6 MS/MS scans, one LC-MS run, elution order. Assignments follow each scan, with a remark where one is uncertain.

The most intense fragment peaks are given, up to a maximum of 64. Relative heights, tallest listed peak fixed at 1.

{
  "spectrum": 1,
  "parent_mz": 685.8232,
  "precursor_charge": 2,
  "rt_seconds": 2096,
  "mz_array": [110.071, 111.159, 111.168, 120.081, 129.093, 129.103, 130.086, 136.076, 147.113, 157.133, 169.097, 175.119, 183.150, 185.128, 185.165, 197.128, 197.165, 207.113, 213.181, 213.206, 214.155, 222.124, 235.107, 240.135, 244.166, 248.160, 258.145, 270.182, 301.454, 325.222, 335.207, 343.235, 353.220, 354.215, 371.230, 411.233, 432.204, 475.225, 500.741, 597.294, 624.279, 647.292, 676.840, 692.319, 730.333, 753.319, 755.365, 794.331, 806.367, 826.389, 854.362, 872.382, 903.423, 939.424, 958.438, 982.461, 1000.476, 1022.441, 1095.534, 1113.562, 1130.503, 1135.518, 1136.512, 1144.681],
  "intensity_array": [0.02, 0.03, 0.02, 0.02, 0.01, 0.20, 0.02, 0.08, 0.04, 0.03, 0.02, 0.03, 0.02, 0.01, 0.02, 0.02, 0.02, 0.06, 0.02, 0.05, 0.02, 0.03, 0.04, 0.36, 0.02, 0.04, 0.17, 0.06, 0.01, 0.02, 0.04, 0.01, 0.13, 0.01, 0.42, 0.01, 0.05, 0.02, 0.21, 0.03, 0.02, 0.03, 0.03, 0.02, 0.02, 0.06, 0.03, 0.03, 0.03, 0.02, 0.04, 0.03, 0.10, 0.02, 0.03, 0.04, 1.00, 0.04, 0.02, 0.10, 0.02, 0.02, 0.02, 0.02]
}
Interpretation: AYLDLM[Oxidation]SQPC[Carbamidomethyl]R isolated at M+1 0.45
Peak identities:
136.08: Y immonium
175.12: y1
207.11: a2
235.11: b2
432.20: y3
647.29: y5
730.33: y6-64
794.33: y6
958.44: y8-64
1022.44: y8
1135.52: y9
1136.51: y9+i

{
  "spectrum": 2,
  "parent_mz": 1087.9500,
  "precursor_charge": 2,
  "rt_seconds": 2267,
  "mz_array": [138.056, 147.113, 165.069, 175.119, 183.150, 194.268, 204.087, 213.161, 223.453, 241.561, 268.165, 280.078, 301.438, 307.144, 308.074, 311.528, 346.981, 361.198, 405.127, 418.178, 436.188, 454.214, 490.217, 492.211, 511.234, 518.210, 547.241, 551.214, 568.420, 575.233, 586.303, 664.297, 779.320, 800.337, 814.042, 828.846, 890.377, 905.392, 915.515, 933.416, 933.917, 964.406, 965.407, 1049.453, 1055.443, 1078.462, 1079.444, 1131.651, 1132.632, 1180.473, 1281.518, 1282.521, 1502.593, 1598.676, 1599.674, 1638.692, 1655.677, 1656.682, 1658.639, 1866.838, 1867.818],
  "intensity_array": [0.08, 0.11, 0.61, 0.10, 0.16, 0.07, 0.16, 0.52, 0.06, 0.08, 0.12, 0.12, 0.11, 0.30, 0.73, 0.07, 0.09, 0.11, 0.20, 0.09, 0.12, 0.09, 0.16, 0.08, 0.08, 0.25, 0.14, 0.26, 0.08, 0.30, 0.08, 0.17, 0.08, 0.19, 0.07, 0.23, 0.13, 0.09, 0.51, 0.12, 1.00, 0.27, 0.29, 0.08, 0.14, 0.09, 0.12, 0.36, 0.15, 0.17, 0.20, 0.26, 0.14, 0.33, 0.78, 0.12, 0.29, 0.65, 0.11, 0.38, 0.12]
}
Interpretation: M[Oxidation]C[Carbamidomethyl]PLGPGYTTDGQDIDEC[Carbamidomethyl]K isolated at M+2 0.99
Matched intensity: 59%; Bond coverage: 14 of 18; Protein: Fibrillin-1 (fbn1, A0AC58HW06)
Peak identities:
147.11: y1
268.17: internal-PLG
280.08: a2
307.14: y2
308.07: b2
405.13: b3
418.18: y3-18
436.19: y3
454.21: b4-64
490.22: a4
511.23: b5-64
518.21: b4
547.24: a5
551.21: y4
575.23: b5
664.30: y5
779.32: y6
933.42: y17^2
933.92: y17^2+i
964.41: y8
965.41: y8+i
1079.44: y9
1180.47: y10
1281.52: y11
1282.52: y11+i
1598.68: y14
1599.67: y14+i
1655.68: y15
1656.68: y15+i

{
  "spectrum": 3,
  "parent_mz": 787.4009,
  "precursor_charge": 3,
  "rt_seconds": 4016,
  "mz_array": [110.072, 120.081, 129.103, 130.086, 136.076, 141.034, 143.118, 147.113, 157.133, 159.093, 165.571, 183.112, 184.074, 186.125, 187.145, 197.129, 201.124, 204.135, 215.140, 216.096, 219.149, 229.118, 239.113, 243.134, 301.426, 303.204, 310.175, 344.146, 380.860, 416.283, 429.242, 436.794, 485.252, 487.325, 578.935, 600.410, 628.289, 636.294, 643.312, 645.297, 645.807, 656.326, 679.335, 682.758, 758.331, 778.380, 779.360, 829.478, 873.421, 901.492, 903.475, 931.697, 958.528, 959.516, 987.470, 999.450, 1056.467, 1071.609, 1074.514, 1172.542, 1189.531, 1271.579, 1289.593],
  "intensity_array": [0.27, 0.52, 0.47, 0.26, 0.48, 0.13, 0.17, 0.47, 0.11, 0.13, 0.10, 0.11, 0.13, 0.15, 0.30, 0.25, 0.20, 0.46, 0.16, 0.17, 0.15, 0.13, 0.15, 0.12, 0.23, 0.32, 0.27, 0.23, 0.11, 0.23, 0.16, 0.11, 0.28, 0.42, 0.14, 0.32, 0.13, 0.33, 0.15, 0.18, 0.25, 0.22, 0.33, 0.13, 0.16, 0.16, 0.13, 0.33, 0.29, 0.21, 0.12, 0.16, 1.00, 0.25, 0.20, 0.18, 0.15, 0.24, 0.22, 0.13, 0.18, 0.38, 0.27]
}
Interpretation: unknown

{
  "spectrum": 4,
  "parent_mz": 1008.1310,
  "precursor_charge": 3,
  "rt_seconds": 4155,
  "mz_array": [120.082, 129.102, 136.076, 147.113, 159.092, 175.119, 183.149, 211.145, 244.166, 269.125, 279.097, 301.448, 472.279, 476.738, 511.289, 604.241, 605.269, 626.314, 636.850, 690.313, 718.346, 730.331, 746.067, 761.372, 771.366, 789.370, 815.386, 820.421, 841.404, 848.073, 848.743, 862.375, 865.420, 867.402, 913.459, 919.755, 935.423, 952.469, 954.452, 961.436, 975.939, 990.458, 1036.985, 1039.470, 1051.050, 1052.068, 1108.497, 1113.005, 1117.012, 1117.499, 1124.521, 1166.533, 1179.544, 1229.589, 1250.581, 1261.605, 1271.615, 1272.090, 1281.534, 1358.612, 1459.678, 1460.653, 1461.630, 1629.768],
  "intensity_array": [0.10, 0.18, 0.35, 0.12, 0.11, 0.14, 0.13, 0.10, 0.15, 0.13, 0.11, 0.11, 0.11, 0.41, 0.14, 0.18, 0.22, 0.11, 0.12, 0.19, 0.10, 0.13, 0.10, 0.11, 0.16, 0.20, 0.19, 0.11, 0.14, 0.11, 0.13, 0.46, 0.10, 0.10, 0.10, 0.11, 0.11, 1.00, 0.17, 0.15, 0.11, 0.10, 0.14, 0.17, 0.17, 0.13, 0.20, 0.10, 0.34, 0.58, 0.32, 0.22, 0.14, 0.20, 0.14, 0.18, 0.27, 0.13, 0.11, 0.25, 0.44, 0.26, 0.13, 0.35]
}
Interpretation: YDSGGPLVC[Carbamidomethyl]GDTAVGITSFGDPHLC[Carbamidomethyl]NSPK isolated at M+1 0.99
Matched intensity: 53%; Bond coverage: 14 of 28; Protein: trypsin (si:dkey-78l4.10, A0A8M6YV09)
Peak identities:
120.08: F immonium
129.10: y1-18
136.08: Y immonium
147.11: y1
183.15: internal-PL-28
211.15: internal-PL
244.17: y2
279.10: b2
476.74: y8^2
605.27: y5
690.31: b7
718.35: y6
730.33: y13^2
771.37: b8-18
789.37: b8
815.39: y15^2
935.42: y8-17
952.47: y8
1036.99: y20^2
1108.50: y21-17^2
1117.01: y21^2
1124.52: y10
1166.53: y22^2
1271.62: y24^2
1358.61: y12
1459.68: y13
1629.77: y15

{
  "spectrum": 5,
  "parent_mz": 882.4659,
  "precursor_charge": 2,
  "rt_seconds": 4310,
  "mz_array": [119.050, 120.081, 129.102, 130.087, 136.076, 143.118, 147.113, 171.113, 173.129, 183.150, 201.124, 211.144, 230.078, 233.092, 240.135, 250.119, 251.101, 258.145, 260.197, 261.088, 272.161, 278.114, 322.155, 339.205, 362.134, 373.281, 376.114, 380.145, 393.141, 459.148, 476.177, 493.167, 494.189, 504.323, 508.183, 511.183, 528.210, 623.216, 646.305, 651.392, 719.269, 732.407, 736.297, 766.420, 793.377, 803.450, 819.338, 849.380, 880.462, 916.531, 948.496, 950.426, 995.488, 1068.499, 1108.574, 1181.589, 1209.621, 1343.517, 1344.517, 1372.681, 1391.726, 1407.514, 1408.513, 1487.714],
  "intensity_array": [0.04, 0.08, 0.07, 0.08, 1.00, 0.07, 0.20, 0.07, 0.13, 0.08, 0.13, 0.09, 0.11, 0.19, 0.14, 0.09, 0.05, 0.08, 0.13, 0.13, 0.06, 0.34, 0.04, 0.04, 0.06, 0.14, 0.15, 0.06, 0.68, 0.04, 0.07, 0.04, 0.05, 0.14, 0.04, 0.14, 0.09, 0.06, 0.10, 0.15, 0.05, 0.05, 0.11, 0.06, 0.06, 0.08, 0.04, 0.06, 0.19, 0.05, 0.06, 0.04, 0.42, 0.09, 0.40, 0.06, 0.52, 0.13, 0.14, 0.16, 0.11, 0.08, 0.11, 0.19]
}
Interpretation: TVATPLLFQFPTD[Carbamidomethyl]EK 0.35
Peak identities:
120.08: F immonium
129.10: y1-18
130.09: y1-17
147.11: y1
173.13: a2
201.12: b2
258.15: y2-18
272.16: b3
646.31: y5
793.38: y6
1068.50: y8
1181.59: y9
1391.73: y11

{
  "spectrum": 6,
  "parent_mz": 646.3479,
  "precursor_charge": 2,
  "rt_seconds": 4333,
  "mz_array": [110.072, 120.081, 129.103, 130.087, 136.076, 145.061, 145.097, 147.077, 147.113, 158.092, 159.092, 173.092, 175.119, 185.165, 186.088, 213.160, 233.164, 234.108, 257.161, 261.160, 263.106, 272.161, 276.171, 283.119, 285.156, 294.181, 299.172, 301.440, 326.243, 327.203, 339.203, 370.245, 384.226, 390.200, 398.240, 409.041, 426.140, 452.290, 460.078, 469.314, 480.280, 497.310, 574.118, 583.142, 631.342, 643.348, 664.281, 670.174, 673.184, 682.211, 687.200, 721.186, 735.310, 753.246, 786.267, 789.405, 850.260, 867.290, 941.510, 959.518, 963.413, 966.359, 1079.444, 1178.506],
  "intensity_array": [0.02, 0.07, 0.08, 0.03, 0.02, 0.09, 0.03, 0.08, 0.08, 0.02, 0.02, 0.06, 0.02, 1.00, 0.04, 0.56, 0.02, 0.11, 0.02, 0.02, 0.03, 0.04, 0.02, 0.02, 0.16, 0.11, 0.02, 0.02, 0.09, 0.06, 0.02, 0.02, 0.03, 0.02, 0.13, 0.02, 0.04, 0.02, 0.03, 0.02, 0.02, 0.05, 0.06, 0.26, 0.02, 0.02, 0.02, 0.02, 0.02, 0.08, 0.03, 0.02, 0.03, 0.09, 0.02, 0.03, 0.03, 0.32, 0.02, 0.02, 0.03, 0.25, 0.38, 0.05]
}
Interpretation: TAVFLEQLGVSGA 0.90
Matched intensity: 10%; Bond coverage: 8 of 12; Protein: Transmembrane protein 214 (tmem214, F1QEL0)
Peak identities:
120.08: F immonium
145.10: a2
147.08: y2
173.09: b2
234.11: y3
272.16: b3
390.20: y5
631.34: y7
643.35: b6-18
789.41: b7
941.51: b9-18
959.52: b9

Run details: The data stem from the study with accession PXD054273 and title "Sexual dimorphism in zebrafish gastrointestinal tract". organism=Danio rerio. Label-free proteomics of the zebrafish gastrointestinal tract to identify proteins underlying sexual dimorphism in digestion, absorption and drug metabolism. Sample details: material: gastrointestinal tract. Enzyme used for proteolysis: trypsin. The peptide ions were fragmented by HCD; the mass spectrometer was Q Exactive HF.